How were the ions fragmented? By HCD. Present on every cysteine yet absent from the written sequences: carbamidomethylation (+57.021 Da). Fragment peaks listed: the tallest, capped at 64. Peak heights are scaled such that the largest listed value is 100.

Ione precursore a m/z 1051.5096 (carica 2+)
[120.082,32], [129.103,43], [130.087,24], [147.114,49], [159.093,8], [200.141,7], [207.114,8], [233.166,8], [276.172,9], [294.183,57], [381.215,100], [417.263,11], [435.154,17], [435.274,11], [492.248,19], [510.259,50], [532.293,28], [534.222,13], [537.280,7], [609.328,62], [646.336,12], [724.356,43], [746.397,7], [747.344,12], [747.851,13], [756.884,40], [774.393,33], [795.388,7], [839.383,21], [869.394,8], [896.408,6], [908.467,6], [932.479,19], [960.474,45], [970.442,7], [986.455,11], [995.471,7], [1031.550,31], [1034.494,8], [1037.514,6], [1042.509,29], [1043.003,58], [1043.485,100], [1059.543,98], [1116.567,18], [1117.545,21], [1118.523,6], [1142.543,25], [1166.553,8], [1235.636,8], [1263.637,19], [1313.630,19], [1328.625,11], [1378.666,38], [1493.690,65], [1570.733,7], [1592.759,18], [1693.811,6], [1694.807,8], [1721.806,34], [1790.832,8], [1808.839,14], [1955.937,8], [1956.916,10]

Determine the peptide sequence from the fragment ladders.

In neutral form, the 2+ precursor at m/z 1051.5096 has a mass of 2101.005 Da.

y series read C-terminus first; origin at water plus a proton (19.018):
y1 147.114: +128.096 = K
y2 294.183: +147.069 = F
y3 381.215: +87.032 = S
y4 510.259: +129.044 = E
y5 609.328: +99.069 = V
y6 724.356: +115.028 = D
y7 839.383: +115.027 = D
y8 986.455: +147.072 = F
y? 1142.543: +156.088 = perhaps R, or G + V (order unknown)
y? 1328.625: +186.082 = W
y? 1570.733: +242.108 = perhaps E + L/I, or N + Q (order unknown)
Subtract the last y ion from the whole peptide (MH+): 531.28 = residues left unassigned

b ions in order from the N-terminus, measured from a proton (1.007):
b? 417.263: +416.256 = residues left unassigned
b? 532.293: +115.030 = D
b? 646.336: +114.043 = N
b? 774.393: +128.057 = Q
b? 960.474: +186.081 = W
b? 1059.543: +99.069 = V
b? 1116.567: +57.024 = G
b? 1263.637: +147.070 = F
b? 1378.666: +115.029 = D
b? 1493.690: +115.024 = D
b? 1592.759: +99.069 = V
b? 1721.806: +129.047 = E
b? 1808.839: +87.033 = S
End of the b ladder to MH+ - H2O: 275.16 = perhaps F + K (order unknown)

Sequence with mass gaps: [416.256]DNQWVGFDDVESFK.

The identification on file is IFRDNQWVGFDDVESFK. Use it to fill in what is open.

IFR accounts for the 416.256 gap (calc. 416.254).
Total: 2100.991 Da calculated, 2101.005 Da from the precursor.

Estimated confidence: 99%
Assignments: y1+ (147.114), y2+ (294.183), y3+ (381.215), y4+ (510.259), y5+ (609.328), y6+ (724.356), y7+ (839.383), y8+ (986.455), y10+ (1142.543), y11+ (1328.625), y13+ (1570.733), b3+ (417.263), b4+ (532.293), b5+ (646.336), b6+ (774.393), b7+ (960.474), b8+ (1059.543), b9+ (1116.567), b10+ (1263.637), b11+ (1378.666), b12+ (1493.690), b12++ (747.344), b13+ (1592.759), b14+ (1721.806), b15+ (1808.839), y1-H2O+ (129.103), y1-NH3+ (130.087), y2-H2O+ (276.172), y4-H2O+ (492.248), b15-H2O+ (1790.832), b15-NH3++ (896.408), a2+ (233.166), a6+ (746.397), a7+ (932.479), a8+ (1031.550), a10+ (1235.636), a14+ (1693.811), precursor-H2O++ (1042.509), precursor-NH3++ (1043.003), int(GFDD) (435.154), Imm-F (120.082), Imm-W (159.093), b12++ isotope (747.851), a14+ isotope (1694.807)